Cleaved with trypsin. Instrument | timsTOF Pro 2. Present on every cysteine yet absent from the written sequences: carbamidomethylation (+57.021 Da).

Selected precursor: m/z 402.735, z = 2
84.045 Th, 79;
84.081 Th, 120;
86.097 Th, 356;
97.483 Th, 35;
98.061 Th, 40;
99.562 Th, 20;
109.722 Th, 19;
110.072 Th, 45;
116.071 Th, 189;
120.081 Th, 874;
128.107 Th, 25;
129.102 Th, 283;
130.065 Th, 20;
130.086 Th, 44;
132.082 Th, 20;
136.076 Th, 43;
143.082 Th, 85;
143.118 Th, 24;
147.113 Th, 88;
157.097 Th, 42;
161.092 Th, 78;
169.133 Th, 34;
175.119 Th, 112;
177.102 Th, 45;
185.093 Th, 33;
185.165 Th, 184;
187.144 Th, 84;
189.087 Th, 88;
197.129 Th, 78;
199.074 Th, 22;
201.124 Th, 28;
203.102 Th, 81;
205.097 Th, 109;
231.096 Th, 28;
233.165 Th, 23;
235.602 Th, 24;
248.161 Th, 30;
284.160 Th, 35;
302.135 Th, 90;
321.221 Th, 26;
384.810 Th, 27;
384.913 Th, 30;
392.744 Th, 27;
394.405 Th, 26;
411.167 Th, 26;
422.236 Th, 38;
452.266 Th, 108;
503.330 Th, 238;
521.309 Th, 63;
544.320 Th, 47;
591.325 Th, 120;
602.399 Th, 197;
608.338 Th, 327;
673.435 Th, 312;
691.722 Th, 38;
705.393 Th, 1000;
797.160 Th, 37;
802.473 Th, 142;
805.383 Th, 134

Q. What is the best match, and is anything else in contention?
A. VPSVQFK
Estimated confidence: fairly confident, 95%
Close rivals: none found

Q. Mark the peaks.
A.
* 84.045 = Q-NH3 immonium
* 84.081 = K-NH3 immonium
* 120.081 = F immonium
* 129.102 = y1-H2O
* 130.086 = y1-NH3
* 147.113 = y1
* 157.097 = internal-PS-CO
* 169.133 = a2
* 185.093 = internal-PS
* 197.129 = b2
* 284.160 = b3
* 422.236 = y3
* 521.309 = y4
* 608.338 = y5
* 705.393 = y6

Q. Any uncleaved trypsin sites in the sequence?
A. None present.